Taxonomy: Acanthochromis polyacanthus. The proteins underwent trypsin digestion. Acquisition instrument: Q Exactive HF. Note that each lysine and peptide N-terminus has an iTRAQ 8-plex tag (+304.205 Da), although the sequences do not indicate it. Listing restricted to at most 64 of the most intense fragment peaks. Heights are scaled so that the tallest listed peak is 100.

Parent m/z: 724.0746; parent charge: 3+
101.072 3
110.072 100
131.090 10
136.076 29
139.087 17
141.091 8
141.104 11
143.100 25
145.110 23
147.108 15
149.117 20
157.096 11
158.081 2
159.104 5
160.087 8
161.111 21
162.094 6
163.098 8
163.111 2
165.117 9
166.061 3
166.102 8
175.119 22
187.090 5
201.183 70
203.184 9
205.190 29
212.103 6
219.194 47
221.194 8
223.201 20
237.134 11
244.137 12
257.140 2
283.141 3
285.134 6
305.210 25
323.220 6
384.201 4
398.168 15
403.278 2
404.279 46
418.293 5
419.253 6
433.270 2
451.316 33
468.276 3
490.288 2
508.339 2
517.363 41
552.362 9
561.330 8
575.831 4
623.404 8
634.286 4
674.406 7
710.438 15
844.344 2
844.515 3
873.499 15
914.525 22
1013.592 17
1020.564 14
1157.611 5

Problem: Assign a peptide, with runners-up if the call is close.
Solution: VIPNADVHFYSATK [high]

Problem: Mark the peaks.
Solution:
  451.316 y1
  552.362 y2
  623.404 y3
  710.438 y4
  873.499 y5
  1020.564 y6
  1157.611 y7
  404.279 b1
  517.363 b2
  914.525 b6
  1013.592 b7
  575.831 b8 2+
  283.141 int PNA
  384.201 int VHF
  398.168 int FYS
  110.072 H immonium
  136.076 Y immonium
  305.210 intact tag